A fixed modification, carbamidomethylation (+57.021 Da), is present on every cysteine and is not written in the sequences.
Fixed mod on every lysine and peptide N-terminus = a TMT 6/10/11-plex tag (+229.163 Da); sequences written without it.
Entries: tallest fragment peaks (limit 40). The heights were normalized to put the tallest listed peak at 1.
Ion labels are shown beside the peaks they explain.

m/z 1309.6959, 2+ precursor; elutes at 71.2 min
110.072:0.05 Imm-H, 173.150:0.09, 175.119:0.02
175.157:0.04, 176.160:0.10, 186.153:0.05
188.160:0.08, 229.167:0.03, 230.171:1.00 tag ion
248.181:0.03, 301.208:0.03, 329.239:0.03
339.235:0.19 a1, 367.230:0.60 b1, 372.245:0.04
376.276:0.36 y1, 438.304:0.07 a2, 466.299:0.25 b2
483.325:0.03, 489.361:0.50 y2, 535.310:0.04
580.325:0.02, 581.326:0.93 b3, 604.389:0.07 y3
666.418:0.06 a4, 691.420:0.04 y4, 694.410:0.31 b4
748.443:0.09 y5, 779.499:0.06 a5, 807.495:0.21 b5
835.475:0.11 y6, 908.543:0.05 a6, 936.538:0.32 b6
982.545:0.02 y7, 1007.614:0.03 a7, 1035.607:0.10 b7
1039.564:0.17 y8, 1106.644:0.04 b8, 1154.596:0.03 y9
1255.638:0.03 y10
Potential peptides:
#1 HVDLLEVAQETDGFSGSDLK (0.99)
Molecular formula: C109[13C]8H186N26[15N]2O39; Mass error: +5.0 ppm; Share of listed intensity explained: 90%; Bond coverage: 18 of 19; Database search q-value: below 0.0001; Protein: Outer mitochondrial transmembrane helix translocase (Atad1, Q9D5T0)

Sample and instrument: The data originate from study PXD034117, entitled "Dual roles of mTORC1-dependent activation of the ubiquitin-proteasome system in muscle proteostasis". The sample originates from Mus musculus. The protease here was trypsin. The spectra were recorded on Q Exactive HF.